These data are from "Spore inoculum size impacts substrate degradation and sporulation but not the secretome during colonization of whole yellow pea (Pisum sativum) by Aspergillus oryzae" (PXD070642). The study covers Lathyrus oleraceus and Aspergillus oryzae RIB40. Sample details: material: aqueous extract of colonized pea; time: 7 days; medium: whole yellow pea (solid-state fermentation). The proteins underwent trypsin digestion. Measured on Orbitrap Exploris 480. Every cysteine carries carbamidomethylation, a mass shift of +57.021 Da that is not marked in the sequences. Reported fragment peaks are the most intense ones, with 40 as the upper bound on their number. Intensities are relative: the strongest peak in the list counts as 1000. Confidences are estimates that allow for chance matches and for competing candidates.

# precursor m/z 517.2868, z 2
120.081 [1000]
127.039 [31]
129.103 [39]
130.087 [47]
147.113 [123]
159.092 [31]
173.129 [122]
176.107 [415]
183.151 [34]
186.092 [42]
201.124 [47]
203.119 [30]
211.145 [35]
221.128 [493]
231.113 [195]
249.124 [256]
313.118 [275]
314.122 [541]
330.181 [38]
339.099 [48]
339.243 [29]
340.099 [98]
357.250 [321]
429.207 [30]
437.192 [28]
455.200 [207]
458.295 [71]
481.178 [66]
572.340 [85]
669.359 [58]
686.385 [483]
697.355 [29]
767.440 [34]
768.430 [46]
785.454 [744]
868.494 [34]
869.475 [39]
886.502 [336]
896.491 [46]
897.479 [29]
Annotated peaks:
m/z 120.081: immonium F
m/z 129.103: y1-H2O
m/z 130.087: y1-NH3
m/z 147.113: y1
m/z 173.129: int. TV-CO
m/z 183.151: int. PI-CO
m/z 201.124: int. TV
m/z 211.145: int. PI
m/z 221.128: a2
m/z 231.113: b2-H2O
m/z 249.124: b2
m/z 330.181: b3-H2O
m/z 357.250: y3
m/z 429.207: int. TVNN
m/z 458.295: y4
m/z 572.340: y5
m/z 669.359: y6-NH3
m/z 686.385: y6
m/z 767.440: y7-H2O
m/z 768.430: y7-NH3
m/z 785.454: y7
m/z 868.494: y8-H2O
m/z 869.475: y8-NH3
m/z 886.502: y8
Sequences that fit:
1. FTVNNTPIK	99%
Modified residues: none
Formula: C47H76N12O14
Calculated mass: 1032.5604 Da
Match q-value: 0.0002
Organism: Aspergillus oryzae
Residues whose order the peaks leave open: P7-I8